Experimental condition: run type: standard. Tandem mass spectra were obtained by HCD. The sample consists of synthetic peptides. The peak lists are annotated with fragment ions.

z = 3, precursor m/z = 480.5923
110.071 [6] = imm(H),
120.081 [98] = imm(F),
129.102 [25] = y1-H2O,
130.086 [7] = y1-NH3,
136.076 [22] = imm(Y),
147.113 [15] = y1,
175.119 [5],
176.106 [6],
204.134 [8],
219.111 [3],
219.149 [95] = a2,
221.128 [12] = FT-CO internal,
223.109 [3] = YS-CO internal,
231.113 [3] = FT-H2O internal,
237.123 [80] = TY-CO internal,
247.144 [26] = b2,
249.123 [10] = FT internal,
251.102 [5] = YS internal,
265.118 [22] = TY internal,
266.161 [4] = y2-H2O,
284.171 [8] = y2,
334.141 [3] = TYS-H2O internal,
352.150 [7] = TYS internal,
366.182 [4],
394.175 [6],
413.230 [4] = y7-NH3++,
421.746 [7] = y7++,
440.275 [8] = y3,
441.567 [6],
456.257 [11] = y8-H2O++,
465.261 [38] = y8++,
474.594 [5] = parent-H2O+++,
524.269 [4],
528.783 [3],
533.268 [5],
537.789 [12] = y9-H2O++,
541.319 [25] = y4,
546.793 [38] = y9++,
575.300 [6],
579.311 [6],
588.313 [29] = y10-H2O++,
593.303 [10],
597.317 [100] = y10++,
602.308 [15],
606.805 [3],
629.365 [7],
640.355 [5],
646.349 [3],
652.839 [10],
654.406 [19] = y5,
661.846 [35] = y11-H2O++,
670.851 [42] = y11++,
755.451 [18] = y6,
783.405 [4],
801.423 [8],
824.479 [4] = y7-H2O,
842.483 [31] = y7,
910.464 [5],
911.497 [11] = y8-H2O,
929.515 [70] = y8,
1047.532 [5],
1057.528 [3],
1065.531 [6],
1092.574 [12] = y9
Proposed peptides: {"VFTYSSTLTRHK": "99%"}
Precursor error: -1.2 ppm | Cleavages seen: 11 of 11 | Measured neutral mass: 1438.755 Da